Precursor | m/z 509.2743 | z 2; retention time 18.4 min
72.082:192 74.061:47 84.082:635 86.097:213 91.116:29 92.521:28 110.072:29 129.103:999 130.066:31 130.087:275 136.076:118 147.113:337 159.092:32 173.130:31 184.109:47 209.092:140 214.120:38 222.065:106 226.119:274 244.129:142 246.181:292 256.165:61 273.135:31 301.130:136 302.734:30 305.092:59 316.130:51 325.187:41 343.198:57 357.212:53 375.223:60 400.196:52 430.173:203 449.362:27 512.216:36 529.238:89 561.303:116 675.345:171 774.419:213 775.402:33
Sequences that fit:
1. DKVNWEVK, probability 99%
PTMs: none | Elemental formula: C46H72N12O14 | Precursor mass error: +4.9 ppm | Backbone bonds with an ion: 6 of 7 | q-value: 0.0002 | Protein match: Phosphoacetylglucosamine mutase (SMACR_05188, A0A8S8ZSI7) | Taxon: Sordaria macrospora | Order taken from the database: D1-K2
Fragment ions: 129.103 is y1-H2O | 84.082 is Imm-K-NH3 | 147.113 is y1 | 246.181 is y2 | 130.087 is y1-NH3 | 226.119 is b2-H2O | 774.419 is y6 | 430.173 is int. NWE | 72.082 is Imm-V | 675.345 is y5 | 244.129 is b2 | 301.130 is int. NW | 561.303 is y4 | 529.238 is int. VNWE | 375.223 is y3 | 343.198 is b3 | 357.212 is y3-H2O | 400.196 is int. VNW | 316.130 is int. WE | 325.187 is b3-H2O | 214.120 is int. VN | 159.092 is Imm-W | 273.135 is int. NW-CO

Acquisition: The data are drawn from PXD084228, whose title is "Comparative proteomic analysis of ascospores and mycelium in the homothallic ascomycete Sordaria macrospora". Species sampled: Sordaria macrospora. Proteins were subjected to digestion with trypsin. Data were collected with HCD fragmentation on Q Exactive HF.